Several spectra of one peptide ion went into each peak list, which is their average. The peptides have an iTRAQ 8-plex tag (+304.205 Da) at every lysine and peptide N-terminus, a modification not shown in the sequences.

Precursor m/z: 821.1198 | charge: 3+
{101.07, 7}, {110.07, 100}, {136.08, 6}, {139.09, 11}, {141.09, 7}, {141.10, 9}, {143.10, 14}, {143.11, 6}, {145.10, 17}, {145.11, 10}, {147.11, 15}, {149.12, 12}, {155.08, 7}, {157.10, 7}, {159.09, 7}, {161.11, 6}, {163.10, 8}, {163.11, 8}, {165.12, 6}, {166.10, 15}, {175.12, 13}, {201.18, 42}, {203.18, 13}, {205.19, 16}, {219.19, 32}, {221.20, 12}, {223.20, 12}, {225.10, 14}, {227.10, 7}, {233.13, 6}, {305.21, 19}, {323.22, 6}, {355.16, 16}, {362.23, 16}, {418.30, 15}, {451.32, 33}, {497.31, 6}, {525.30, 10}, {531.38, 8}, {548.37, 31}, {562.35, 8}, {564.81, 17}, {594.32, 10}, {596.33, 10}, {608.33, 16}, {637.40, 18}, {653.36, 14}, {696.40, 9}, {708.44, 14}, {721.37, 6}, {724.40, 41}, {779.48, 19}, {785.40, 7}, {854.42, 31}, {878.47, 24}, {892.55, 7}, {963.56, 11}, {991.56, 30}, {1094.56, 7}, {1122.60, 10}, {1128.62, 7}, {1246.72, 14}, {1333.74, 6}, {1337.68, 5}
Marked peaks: 101.07: Imm-Q | 110.07: Imm-H | 136.08: Imm-Y | 155.08: PG internal | 159.09: Imm-W | 225.10: HS internal | 227.10: PE internal | 305.21: tag ion | 355.16: PEQ internal | 362.23: b1 | 451.32: y1 | 497.31: a2 | 525.30: b2 | 564.81: b9++ | 596.33: b3 | 608.33: b10++ | 637.40: y2 | 653.36: b4 | 696.40: a5 | 708.44: y3 | 721.37: b12++ | 724.40: b5 | 779.48: y4 | 785.40: b13++ | 878.47: b7 | 892.55: y5 | 963.56: a8 | 991.56: b8 | 1128.62: b9 | 1246.72: y8 | 1333.74: y9
Interpretation: GYAGAPGIHSPEQIAAWK - 0.99
Mods: only the fixed ones
Chemical formula: C99[13C]14H173N29[15N]2O30
Matched intensity: 55%
Order not shown by the fragments: P6-G7, P11-E12

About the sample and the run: This one is from Escherichia coli. The experiment used HCD for fragmentation.